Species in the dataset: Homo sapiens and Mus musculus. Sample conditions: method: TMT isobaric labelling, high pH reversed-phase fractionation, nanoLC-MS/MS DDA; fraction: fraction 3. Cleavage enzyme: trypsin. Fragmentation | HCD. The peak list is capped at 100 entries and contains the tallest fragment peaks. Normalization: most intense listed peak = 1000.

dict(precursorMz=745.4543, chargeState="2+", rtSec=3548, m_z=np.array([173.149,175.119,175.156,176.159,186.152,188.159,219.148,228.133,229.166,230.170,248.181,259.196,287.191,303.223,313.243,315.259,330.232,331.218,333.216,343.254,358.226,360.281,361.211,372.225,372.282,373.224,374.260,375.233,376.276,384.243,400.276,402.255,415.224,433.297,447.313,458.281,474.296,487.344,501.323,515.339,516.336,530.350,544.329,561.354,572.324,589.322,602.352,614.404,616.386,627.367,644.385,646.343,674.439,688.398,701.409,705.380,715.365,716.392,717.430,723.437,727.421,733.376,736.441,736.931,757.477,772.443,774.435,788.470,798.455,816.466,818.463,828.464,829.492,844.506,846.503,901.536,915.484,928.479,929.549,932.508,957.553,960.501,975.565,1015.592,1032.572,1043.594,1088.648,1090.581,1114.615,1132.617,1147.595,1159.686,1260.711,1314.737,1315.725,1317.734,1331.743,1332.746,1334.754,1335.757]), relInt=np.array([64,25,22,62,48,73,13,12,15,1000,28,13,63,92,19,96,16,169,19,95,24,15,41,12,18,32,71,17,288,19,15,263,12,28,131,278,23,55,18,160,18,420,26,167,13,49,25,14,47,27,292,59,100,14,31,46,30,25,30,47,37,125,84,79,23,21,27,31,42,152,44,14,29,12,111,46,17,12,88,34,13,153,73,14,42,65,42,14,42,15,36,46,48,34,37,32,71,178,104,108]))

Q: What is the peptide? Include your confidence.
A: {"[TMT6plex]-TALETALNAK[TMT6plex]": 0.99}

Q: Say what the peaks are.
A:
230.170	intact tag
303.223	a1
331.218	b1
374.260	a2
376.276	y1
384.243	b2-H2O
402.255	b2
447.313	y2
487.344	a3
515.339	b3
544.329	y3-NH3
561.354	y3
616.386	a4
644.385	b4
674.439	y4
727.421	b5-H2O
736.441	precursor-H2O^2
788.470	a6
798.455	b6-H2O
816.466	b6
829.492	y6-NH3
929.549	b7
957.553	y7-H2O
975.565	y7
1015.592	a8
1043.594	b8
1088.648	y8
1159.686	y9

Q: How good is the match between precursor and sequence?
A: Referenced to the computed m/z of 745.4531, the error is +1.5 ppm.